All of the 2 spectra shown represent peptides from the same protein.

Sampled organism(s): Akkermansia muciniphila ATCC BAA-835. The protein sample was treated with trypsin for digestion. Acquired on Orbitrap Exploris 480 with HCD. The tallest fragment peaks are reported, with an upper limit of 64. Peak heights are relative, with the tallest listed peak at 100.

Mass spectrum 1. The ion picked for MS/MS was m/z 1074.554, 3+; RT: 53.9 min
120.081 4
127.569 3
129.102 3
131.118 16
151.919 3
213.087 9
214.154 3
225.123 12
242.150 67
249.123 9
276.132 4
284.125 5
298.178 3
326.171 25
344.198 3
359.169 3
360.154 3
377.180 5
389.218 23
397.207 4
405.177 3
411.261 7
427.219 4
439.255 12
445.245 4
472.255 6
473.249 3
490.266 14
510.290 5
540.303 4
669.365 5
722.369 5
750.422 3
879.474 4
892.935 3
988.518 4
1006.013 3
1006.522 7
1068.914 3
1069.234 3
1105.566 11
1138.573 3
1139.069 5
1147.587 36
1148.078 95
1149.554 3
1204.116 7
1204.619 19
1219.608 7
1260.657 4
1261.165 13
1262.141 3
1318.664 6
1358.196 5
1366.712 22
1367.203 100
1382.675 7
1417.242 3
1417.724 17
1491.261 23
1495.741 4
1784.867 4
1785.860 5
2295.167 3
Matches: {"IQFTPDLLPADLLGTMIYNPEERQFTAK": "99%"}
Annotated peaks: {"Imm-F": 120.081, "y1-H2O": 129.102, "a2": 214.154, "b2-NH3": 225.123, "b2": 242.150, "internal PAD": 284.125, "internal PDL": 326.171, "internal QFT-H2O": 359.169, "internal QFT": 377.180, "b3": 389.218, "internal LPAD": 397.207, "internal TPDL": 427.219, "internal PDLL": 439.255, "b4-H2O": 472.255, "b4": 490.266, "internal PADLL": 510.290, "y6": 750.422, "y7": 879.474, "y15^2": 892.935, "y17^2": 1006.013, "y17^2 13C": 1006.522, "y9": 1105.566, "y20-H2O^2": 1138.573, "y20-NH3^2": 1139.069, "y20^2": 1147.587, "y21^2": 1204.116, "y10": 1219.608, "y22^2": 1260.657, "y22^2 13C": 1261.165, "y24-NH3^2": 1358.196, "y24^2": 1366.712, "y11": 1382.675, "y25^2": 1417.242, "y12": 1495.741, "y15": 1784.867, "y15 13C": 1785.860}

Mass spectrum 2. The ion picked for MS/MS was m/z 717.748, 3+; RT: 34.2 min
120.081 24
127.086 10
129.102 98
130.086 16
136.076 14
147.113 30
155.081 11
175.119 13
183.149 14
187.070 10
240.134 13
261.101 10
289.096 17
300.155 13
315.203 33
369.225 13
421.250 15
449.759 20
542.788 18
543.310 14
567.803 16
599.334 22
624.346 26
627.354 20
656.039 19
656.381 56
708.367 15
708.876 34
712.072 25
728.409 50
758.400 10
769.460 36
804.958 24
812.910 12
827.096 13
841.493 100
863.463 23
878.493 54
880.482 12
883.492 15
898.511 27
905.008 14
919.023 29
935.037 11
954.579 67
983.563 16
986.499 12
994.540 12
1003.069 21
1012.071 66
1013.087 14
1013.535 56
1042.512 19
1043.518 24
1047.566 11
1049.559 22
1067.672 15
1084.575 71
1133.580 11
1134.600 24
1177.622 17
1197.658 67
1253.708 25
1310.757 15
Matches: {"KGPIFANLILADEINRAPAK": "99%"}
Annotated peaks: {"Imm-F": 120.081, "internal GP-CO": 127.086, "y1-H2O": 129.102, "y1-NH3": 130.086, "y1": 147.113, "internal GP": 155.081, "internal AD": 187.070, "internal APA": 240.134, "internal LAD": 300.155, "y3": 315.203, "b8^2": 421.250, "y8^2": 449.759, "y10^2": 542.788, "y11^2": 599.334, "y18^3": 656.039, "y6": 656.381, "precursor-NH3^3": 712.072, "b7": 728.409, "y7": 769.460, "y15^2": 804.958, "b8": 841.493, "y16^2": 878.493, "b16^2": 883.492, "y8": 898.511, "b17^2": 919.023, "y17^2": 935.037, "b9": 954.579, "y18^2": 983.563, "b19-NH3^2": 994.540, "b19^2": 1003.069, "y19^2": 1012.071, "y9": 1013.535, "b10": 1067.672, "y10": 1084.575, "y11": 1197.658, "y12": 1310.757}

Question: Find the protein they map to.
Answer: ATPase associated with various cellular activities AAA_3 (Amuc_1781, B2UMP3).

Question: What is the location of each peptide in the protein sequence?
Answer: IQFTPDLLPADLLGTMIYNPEERQFTAK (76-103), KGPIFANLILADEINRAPAK (104-123).

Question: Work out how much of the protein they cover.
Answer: Coverage: 48 of 327 residues, 15%.